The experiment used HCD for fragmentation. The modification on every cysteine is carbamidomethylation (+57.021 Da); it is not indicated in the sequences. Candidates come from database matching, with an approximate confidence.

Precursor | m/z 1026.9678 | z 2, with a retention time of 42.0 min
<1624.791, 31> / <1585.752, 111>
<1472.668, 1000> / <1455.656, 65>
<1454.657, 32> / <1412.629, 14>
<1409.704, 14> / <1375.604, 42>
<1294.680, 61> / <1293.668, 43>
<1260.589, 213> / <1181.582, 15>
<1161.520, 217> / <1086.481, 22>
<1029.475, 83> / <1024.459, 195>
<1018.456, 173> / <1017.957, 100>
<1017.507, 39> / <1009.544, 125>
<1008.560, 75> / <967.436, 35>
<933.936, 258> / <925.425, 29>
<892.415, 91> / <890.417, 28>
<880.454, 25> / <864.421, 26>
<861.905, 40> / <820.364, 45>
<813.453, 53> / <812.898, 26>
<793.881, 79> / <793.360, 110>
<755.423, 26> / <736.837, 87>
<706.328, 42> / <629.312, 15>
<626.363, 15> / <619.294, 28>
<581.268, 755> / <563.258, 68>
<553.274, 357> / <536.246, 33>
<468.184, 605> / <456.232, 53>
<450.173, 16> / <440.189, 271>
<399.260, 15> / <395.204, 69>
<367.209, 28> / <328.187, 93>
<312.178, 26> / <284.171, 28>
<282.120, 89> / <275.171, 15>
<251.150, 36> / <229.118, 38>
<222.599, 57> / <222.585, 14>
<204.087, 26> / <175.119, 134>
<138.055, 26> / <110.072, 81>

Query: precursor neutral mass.
Subtract 1.00728 from the m/z and multiply the result by 2: 2051.921 Da.

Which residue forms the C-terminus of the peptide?
That is arginine (R).

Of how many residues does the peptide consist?
A total of 19 residues.

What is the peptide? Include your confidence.
1. ADSGHLPDVHGFNSYGSHR 99%

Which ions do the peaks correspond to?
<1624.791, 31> unknown / <1585.752, 111> y14
<1472.668, 1000> y13 / <1455.656, 65> unknown
<1454.657, 32> y13-H2O / <1412.629, 14> unknown
<1409.704, 14> unknown / <1375.604, 42> y12
<1294.680, 61> unknown / <1293.668, 43> unknown
<1260.589, 213> y11 / <1181.582, 15> unknown
<1161.520, 217> y10 / <1086.481, 22> unknown
<1029.475, 83> b10 / <1024.459, 195> y9
<1018.456, 173> precursor-NH3++ / <1017.957, 100> precursor-H2O++
<1017.507, 39> unknown / <1009.544, 125> unknown
<1008.560, 75> unknown / <967.436, 35> y8
<933.936, 258> y17++ / <925.425, 29> y17-NH3++
<892.415, 91> b9 / <890.417, 28> y16++
<880.454, 25> unknown / <864.421, 26> a9
<861.905, 40> y15++ / <820.364, 45> y7
<813.453, 53> unknown / <812.898, 26> unknown
<793.881, 79> unknown / <793.360, 110> unknown
<755.423, 26> unknown / <736.837, 87> y13++
<706.328, 42> y6 / <629.312, 15> unknown
<626.363, 15> unknown / <619.294, 28> y5
<581.268, 755> b6 / <563.258, 68> b6-H2O
<553.274, 357> a6 / <536.246, 33> unknown
<468.184, 605> b5 / <456.232, 53> y4
<450.173, 16> b5-H2O / <440.189, 271> a5
<399.260, 15> unknown / <395.204, 69> int(SGHL)
<367.209, 28> unknown / <328.187, 93> unknown
<312.178, 26> y2 / <284.171, 28> unknown
<282.120, 89> int(SGH) / <275.171, 15> unknown
<251.150, 36> int(HL) / <229.118, 38> unknown
<222.599, 57> unknown / <222.585, 14> unknown
<204.087, 26> unknown / <175.119, 134> y1
<138.055, 26> unknown / <110.072, 81> immonium H

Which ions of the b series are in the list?
b5, b6, b9 and b10.

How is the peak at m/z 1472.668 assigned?
The peak at m/z 1472.668 is assigned to y13, which represents the last 13 residues (PDVHGFNSYGSHR), charge 1+.

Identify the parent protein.
Plakophilin-3 (PKP3, Q9Y446), residues 289 to 307.

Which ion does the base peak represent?
That peak, m/z 1472.668, is y13: the last 13 residues (PDVHGFNSYGSHR), charge 1+.